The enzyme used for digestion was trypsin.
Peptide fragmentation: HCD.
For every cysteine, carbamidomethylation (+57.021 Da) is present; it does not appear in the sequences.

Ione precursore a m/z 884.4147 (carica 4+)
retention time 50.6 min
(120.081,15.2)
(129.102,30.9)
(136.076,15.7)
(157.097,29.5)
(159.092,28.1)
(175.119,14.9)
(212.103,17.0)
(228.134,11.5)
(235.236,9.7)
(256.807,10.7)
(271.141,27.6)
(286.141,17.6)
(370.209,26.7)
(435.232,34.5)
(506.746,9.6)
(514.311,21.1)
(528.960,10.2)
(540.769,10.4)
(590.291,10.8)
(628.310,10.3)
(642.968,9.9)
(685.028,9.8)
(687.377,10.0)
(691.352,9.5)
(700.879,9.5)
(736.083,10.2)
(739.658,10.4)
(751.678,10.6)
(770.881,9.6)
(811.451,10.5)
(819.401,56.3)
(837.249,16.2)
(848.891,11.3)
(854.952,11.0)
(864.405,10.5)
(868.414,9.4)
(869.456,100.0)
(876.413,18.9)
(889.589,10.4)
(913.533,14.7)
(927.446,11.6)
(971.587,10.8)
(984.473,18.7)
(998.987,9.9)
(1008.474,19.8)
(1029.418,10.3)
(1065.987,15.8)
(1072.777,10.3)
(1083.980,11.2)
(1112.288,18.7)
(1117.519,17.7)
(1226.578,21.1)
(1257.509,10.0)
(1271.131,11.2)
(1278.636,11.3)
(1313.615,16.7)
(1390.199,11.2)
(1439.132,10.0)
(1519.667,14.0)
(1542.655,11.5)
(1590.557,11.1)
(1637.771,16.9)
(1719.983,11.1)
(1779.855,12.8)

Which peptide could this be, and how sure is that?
{"(carb)-LNVFKNDQDTWDYTNPNLSGQGDPGSNPNKR": "99%"}

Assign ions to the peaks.
120.081 imm F, 129.102 a1, 136.076 imm Y, 157.097 b1, 159.092 imm W, 175.119 y1, 212.103 int. NP, 228.134 int. NL, 271.141 b2, 370.209 b3, 435.232 y8^2, 514.311 y4, 770.881 y15^2, 819.401 y16^2, 869.456 y8, 876.413 y17^2, 984.473 y9, 1008.474 y19^2, 1065.987 y20^2, 1117.519 b9, 1226.578 y12, 1313.615 y13, 1519.667 b12, 1637.771 y16